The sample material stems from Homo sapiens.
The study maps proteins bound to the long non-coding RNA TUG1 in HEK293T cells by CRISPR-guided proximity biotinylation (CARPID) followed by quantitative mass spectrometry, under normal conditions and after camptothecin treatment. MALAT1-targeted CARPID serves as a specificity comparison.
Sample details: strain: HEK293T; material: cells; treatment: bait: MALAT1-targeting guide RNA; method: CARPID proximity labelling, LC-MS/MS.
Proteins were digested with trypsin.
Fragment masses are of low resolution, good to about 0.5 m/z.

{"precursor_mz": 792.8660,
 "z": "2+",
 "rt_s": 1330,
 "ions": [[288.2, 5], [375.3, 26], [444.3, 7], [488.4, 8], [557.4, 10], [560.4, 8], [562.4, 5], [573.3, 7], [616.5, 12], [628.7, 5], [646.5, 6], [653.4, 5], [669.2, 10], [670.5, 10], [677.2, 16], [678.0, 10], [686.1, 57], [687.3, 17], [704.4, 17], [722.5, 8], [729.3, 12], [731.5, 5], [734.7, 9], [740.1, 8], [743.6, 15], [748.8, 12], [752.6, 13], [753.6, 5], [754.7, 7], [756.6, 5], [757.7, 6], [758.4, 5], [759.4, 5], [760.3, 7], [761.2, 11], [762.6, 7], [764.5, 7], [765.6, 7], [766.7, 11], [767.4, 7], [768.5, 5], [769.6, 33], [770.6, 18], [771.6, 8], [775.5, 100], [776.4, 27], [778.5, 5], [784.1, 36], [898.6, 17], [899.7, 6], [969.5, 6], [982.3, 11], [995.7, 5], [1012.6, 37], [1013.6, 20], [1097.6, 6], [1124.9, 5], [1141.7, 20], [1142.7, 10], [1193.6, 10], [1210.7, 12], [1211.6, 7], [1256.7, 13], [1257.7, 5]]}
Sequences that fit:
- VDNDENEH(ox)QLSLR: 75%
Precursor neutral mass: 1583.717 Da
Labelled peaks:
y2: 288.2
y3: 375.3
b4: 444.3
y4: 488.4
y9-H2O^2: 562.4
b5: 573.3
y5: 616.5
y11^2: 686.1
b6: 687.3
y12-H2O^2: 734.7
y12^2: 743.6
y6-NH3: 752.6
y6-NH3 13C: 753.6
y6: 769.6
y6 13C: 770.6
parent-H2O^2: 784.1
y7: 898.6
y7 13C: 899.7
b8: 969.5
y8-NH3: 995.7
y8: 1012.6
y8 13C: 1013.6
b9: 1097.6
y9: 1141.7
y9 13C: 1142.7
b10-NH3: 1193.6
b10: 1210.7
b10 13C: 1211.6
y10: 1256.7
y10 13C: 1257.7